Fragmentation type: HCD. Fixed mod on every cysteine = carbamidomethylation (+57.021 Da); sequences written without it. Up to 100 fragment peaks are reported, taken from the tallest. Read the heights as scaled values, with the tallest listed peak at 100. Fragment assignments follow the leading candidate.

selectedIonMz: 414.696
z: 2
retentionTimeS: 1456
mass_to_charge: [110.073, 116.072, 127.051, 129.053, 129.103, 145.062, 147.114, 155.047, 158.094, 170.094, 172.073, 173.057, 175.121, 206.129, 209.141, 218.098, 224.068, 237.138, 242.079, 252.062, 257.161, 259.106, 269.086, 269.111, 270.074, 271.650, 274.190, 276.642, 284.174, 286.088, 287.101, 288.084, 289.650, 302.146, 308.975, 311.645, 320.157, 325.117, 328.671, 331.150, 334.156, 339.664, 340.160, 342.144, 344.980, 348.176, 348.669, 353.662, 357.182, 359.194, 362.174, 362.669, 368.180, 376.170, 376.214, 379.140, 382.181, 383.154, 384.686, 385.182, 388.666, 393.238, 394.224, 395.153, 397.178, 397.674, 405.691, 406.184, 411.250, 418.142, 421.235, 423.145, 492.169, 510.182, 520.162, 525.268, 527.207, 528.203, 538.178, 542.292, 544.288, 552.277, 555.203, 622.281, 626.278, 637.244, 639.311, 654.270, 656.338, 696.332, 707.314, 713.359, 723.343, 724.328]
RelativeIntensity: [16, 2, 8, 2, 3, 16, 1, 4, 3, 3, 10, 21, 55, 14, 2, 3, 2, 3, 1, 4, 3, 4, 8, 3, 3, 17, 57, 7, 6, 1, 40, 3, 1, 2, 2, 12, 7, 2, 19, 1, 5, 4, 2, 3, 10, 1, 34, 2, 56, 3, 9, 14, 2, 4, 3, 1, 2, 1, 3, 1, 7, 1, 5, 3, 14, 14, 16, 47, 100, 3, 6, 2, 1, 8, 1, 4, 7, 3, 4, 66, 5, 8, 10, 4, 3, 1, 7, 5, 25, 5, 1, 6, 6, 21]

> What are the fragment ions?
imm. H 110.073
a_2 145.062
b_2-18 155.047
y_1-17 158.094
internal GN 172.073
b_2 173.057
y_1 175.121
internal HV-28 209.141
internal HV 237.138
y_2-17 257.161
a_3 259.106
internal MH 269.111
b_3-17 270.074
y_4(2+) 271.650
y_2 274.190
b_3 287.101
y_5-17(2+) 320.157
y_5(2+) 328.671
y_6-17(2+) 348.669
y_6(2+) 357.182
internal MHV 368.180
internal NMH 383.154
y_3-18 393.238
y_3-17 394.224
precursor-18(2+) 405.691
precursor-17(2+) 406.184
y_3 411.250
b_4 418.142
y_4-17 525.268
a_5 527.207
b_5-17 538.178
y_4 542.292
b_5 555.203
a_6 626.278
b_6-17 637.244
y_5-17 639.311
b_6 654.270
y_5 656.338
y_6-17 696.332
y_6 713.359

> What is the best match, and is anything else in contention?
#1 DGNMHVR: very strong

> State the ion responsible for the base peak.
The ion y_3 accounts for m/z 411.250: the last 3 residues (HVR), charge 1+.

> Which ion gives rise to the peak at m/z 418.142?
mz=418.142; ion=b_4; description=the first 4 residues (DGNM), charge 1+